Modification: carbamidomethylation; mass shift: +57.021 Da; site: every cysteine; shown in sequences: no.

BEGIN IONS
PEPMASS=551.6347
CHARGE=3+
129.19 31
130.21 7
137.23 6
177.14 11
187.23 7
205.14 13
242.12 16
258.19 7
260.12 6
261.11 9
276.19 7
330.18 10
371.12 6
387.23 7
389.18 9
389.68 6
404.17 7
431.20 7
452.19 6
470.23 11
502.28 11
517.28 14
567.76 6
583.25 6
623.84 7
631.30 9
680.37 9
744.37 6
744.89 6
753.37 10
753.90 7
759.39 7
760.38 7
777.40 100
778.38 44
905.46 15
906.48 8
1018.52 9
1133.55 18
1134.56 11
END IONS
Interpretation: FGTTIDLKPYLQEK (99%)
Formula: C77H121N17O23
Precursor error: +0.1 ppm
Intensity explained: 75%
Bonds covered: 11 of 13
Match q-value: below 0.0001
Protein's organism: Trichodesmium erythraeum
Precursor neutral mass: 1651.882 Da
Fragment annotation: 129.19 y1-18, 177.14 a2, 205.14 b2, 258.19 y2-18, 276.19 y2, 387.23 y3-17, 389.18 b4-18 or y6^2+, 404.17 y3, 502.28 b5-18, 517.28 y4, 567.76 y9^2+, 623.84 y10^2+, 680.37 y5, 744.37 y13-18^2+, 753.37 y13^2+, 759.39 y6-18, 760.38 y6-17, 777.40 y6, 778.38 y6 isotope, 905.46 y7, 906.48 y7 isotope, 1018.52 y8, 1133.55 y9, 1134.56 y9 isotope

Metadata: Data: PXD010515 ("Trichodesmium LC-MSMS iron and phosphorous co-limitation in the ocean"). Organism of origin: Trichodesmium erythraeum IMS101. Digestion protease: trypsin. The experiment used Orbitrap Fusion as its mass spectrometer. Fragments were measured at unit resolution, so match them within 0.5 m/z.